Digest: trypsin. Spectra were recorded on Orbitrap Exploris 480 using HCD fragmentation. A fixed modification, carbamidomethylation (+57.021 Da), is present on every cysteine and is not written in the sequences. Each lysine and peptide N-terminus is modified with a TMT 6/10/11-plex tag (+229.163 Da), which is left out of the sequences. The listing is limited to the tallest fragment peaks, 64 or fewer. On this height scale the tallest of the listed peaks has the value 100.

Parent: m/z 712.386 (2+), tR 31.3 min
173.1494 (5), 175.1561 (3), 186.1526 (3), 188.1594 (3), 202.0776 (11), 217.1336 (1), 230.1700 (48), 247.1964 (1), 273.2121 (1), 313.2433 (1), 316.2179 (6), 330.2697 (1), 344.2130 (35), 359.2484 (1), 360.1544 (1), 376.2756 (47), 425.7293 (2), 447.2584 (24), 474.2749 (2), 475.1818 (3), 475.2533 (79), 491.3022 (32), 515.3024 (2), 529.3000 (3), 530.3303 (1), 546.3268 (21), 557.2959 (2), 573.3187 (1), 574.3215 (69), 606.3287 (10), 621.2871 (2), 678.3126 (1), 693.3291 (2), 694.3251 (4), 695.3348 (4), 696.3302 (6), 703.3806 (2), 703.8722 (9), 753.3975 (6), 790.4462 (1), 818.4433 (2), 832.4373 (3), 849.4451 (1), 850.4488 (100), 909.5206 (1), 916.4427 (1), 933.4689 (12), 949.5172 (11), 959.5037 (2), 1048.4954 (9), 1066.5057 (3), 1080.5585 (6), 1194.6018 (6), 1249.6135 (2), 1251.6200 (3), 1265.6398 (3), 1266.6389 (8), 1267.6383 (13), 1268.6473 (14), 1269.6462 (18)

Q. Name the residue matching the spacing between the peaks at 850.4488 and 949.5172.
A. The two peaks differ by 99.0684; this matches valine (V), residue mass 99.0684.

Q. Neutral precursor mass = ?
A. A neutral mass of 1422.757 Da follows from (m/z − 1.00728) × 2.

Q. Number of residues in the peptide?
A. 8 residues in total.

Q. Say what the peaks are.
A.
* 376.2756 = y1
* 491.3022 = y2
* 606.3287 = y3
* 753.3975 = y4
* 850.4488 = y5
* 425.7293 = y5^2+
* 949.5172 = y6
* 1080.5585 = y7
* 344.2130 = b1
* 475.2533 = b2
* 574.3215 = b3
* 818.4433 = b5
* 933.4689 = b6
* 1048.4954 = b7
* 359.2484 = y1-NH3
* 474.2749 = y2-NH3
* 832.4373 = y5-H2O
* 557.2959 = b3-NH3
* 916.4427 = b6-NH3
* 316.2179 = a1
* 447.2584 = a2
* 546.3268 = a3
* 790.4462 = a5
* 703.3806 = parent-H2O^2+
* 703.8722 = parent-NH3^2+
* 360.1544 = int. PFD
* 475.1818 = int. PFDD
* 230.1700 = tag ion

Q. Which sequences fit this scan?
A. NMVPFDDK
Assignment confidence: 99%